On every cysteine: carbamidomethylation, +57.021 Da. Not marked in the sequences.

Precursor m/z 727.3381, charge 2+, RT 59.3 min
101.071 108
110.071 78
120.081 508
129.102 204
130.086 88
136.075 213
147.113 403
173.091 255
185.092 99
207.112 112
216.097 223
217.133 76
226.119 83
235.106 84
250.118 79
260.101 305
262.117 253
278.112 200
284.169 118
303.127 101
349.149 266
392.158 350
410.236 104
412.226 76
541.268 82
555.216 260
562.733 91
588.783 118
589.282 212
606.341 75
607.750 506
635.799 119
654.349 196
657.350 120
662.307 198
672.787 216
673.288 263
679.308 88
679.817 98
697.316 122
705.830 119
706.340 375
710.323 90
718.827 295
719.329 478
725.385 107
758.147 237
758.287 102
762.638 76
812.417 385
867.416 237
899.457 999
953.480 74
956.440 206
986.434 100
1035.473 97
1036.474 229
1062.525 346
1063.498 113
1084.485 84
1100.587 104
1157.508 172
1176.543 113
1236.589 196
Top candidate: [Carbamyl]-SFNYSSALEQHK (prob. 99%)
Bond coverage: 11 of 11 | From protein: Zinc finger protein 62 homolog (ZFP62, Q8NB50) | Species: Homo sapiens
Ion assignments: 899.457 y_8+ | 120.081 imm(F) | 719.329 prec-NH3++ isotope | 147.113 y_1+ | 812.417 y_7+ | 392.158 b_3+ | 1062.525 y_9+ | 260.101 b_2-H2O+ | 718.827 prec-NH3++ | 555.216 b_4+ | 262.117 int. FN | 136.075 imm(Y) | 129.102 y_1-H2O+ | 278.112 b_2+ | 662.307 y_11++ | 654.349 y_5+ | 588.783 y_10++ | 284.169 y_2+ | 1176.543 y_10+ | 101.071 imm(Q) | 725.385 y_6+ | 130.086 y_1-NH3+ | 541.268 y_4+ | 250.118 a_2+ | 110.071 imm(H) | 412.226 y_3+

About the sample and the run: The sample material stems from Homo sapiens. Recorded for this sample: strain: U2OS; treatment: untreated; time: 0 h; extract: His10-SUMO-2 conjugate purification (denaturing). Proteins were cut into peptides with trypsin. Ion dissociation was performed by HCD.